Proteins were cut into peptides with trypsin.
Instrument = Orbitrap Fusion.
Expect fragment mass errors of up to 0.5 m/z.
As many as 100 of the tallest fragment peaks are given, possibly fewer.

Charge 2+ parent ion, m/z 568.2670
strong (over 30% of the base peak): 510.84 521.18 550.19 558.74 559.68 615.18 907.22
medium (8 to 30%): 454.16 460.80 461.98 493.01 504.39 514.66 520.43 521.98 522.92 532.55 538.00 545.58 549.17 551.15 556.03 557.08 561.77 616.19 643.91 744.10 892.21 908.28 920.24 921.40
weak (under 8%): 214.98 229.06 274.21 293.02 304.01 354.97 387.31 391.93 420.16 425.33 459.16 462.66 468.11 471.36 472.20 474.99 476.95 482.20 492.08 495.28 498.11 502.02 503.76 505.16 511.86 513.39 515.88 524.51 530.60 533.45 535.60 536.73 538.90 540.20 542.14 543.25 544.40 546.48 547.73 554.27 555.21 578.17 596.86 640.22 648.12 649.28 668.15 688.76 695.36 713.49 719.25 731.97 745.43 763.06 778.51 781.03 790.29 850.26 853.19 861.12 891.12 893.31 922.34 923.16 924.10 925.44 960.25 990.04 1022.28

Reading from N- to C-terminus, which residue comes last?
R, that is, arginine.

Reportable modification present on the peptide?
Negative.

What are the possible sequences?
IDYEPVDER (98%)

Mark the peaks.
304.01 [y2], 615.18 [y5], 744.10 [y6], 907.22 [y7], 454.16 [y7^2], 1022.28 [y8], 229.06 [b2], 391.93 [b3], 521.18 [b4], 616.19 [y5 M+1], 908.28 [y7 M+1]

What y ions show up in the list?
y2, y5, y6, y7 and y8.

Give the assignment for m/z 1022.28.
The signal at m/z 1022.28 corresponds to y8, namely the last 8 residues (DYEPVDER), charge 1+.

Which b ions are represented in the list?
b2, b3 and b4.

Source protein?
ABC-type xenobiotic transporter (KP509_31G069200, A0A8T2QZ74), residues 1594 to 1602.